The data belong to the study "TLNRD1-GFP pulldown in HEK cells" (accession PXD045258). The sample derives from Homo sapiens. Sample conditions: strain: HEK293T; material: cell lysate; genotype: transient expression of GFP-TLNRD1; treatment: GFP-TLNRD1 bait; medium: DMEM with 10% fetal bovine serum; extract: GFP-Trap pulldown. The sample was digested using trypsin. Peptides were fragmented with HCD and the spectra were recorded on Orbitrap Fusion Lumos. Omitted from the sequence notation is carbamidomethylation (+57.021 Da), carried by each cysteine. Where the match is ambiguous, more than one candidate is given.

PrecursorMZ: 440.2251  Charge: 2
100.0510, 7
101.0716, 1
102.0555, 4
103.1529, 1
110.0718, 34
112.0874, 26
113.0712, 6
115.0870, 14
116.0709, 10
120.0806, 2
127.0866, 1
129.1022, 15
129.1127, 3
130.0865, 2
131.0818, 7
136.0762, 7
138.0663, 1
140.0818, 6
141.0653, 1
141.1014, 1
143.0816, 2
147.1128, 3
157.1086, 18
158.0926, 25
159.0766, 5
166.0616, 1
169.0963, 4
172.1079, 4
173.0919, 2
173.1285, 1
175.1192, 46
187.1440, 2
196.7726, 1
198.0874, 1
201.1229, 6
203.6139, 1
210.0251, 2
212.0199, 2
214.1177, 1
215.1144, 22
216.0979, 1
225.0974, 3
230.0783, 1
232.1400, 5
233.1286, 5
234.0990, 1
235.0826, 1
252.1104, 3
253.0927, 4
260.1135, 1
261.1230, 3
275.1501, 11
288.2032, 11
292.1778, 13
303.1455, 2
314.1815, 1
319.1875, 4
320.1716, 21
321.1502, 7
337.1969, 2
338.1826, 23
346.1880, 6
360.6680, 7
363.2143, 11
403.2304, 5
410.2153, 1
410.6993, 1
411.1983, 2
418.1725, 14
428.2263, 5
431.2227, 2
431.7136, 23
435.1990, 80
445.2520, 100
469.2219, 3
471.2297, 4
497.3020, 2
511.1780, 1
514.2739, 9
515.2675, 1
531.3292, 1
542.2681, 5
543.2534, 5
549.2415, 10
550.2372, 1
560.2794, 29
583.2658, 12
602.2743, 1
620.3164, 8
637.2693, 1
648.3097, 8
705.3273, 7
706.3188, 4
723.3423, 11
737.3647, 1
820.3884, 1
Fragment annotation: y1 +R = 175.1192, y2 +G = 232.1400, y5 +GGV = 445.2520, y6 +N[Deamidated] = 560.2794, y7 +Y = 723.3423, b2 +RY = 320.1716, b3 +N[Deamidated] = 435.1990, b5 +GG = 549.2415, b6 +V = 648.3097, b7 +G = 705.3273, y1-H2O = 157.1086, y1-NH3 = 158.0926, y2-NH3 = 215.1144, y3-NH3 = 314.1815, y5-NH3 = 428.2263, y6-NH3 = 543.2534, y7-NH3 = 706.3188, b2-NH3 = 303.1455, b3-NH3 = 418.1725, a1 = 129.1127, a2 = 292.1778, a6 = 620.3164, precursor-H2O++ = 431.2227, precursor-NH3++ = 431.7136, internal-GGV = 214.1177, internal-N[Deamidated]GG = 230.0783, imm(R-NH3) = 112.0874, imm(Y) = 136.0762
Top candidate: RYN[Deamidated]GGVGR (confident, 99%)
Calculated monoisotopic mass: 878.4359 Da
Matched intensity: 62%
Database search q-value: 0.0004
Protein match: Large ribosomal subunit protein uL22 (RPL17, P18621)
Protein positions: 62-69
Species: Homo sapiens
Precursor neutral mass: 878.436 Da